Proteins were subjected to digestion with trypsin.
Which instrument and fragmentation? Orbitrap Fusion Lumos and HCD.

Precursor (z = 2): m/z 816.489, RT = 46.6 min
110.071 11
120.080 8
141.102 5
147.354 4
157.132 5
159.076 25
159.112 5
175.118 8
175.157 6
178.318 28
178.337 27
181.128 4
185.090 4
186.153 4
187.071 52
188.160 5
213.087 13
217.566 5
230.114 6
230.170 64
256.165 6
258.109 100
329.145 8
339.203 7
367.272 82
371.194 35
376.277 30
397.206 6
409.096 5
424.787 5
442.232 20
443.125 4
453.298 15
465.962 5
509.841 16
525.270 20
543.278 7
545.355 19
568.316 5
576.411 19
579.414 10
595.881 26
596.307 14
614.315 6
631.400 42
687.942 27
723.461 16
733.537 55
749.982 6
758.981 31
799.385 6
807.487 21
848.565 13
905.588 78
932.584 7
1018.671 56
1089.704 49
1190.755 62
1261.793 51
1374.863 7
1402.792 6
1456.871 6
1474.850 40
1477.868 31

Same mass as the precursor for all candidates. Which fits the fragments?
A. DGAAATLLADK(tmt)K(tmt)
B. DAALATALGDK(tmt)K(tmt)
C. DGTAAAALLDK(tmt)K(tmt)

B
The b and y ion matches total 4 for A, 21 for B and 4 for C.

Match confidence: 99%
Explained peaks: 258.109: b3, 905.588: y4, 230.170: intact tag, 1190.755: y7, 1018.671: y5, 733.537: y2, 187.071: b2, 1261.793: y8, 1089.704: y6, 631.400: y8^2, 371.194: b4, 758.981: y11^2, 376.277: y1, 687.942: y9^2, 595.881: y7^2, 159.076: a2, 807.487: precursor-18^2, 525.270: b6-18, 442.232: b5, 545.355: y6^2, 723.461: y10^2, 596.307: b7-18, 848.565: y3, 1374.863: y9, 543.278: b6, 230.114: a3, 256.165: internal AAL, 614.315: b7, 749.982: y11-18^2